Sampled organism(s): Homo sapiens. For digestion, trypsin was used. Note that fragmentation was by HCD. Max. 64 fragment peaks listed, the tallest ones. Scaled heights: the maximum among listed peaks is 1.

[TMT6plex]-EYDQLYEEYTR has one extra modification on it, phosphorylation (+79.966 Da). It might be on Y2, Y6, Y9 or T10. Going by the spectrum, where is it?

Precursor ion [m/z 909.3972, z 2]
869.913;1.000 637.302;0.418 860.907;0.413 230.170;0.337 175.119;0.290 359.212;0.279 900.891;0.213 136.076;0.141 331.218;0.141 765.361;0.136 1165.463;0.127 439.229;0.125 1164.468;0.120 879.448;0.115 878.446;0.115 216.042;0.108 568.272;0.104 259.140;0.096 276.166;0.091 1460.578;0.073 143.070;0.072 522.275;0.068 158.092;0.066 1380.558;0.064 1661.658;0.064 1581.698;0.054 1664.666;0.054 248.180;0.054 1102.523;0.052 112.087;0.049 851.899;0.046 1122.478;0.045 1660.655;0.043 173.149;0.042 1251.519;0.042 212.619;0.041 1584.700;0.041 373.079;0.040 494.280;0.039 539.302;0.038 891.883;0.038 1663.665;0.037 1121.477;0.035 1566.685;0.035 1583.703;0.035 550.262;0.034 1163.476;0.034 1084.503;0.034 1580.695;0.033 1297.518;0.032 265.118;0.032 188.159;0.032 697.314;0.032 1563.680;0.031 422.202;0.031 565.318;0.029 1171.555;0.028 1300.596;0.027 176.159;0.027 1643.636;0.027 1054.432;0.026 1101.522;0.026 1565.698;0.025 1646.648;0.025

y3 at 439.229, y4 at 568.272 and b6 at 1121.477 can be matched with the modification on Y6, but not with it on Y9. Putting the modification on Y6 matches b3 at 637.302, b4 at 765.361 and b5 at 878.446; putting it on Y2 does not. It is Y6, and not T10, that fits y2 at 276.166, y3 at 439.229 and y4 at 568.272. The site is Y6, and the peptide is written [TMT6plex]-EYDQLY[Phospho]EEYTR.

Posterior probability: 99%
Fragment annotation:
637.302	b3
230.170	tag ion
175.119	y1
359.212	b1
136.076	immonium Y
331.218	a1
765.361	b4
1165.463	y8-NH3 M+1
439.229	y3
1164.468	y8-NH3
879.448	b5 M+1
878.446	b5
216.042	immonium Y(ph)
568.272	y4
259.140	y2-NH3
276.166	y2
522.275	b2
158.092	y1-NH3
112.087	immonium R-NH3
1122.478	b6 M+1
373.079	internal Y[Phospho]E
494.280	a2
1121.477	b6
550.262	y4-H2O
1163.476	y8-H2O
265.118	internal YT
697.314	y5
422.202	y3-NH3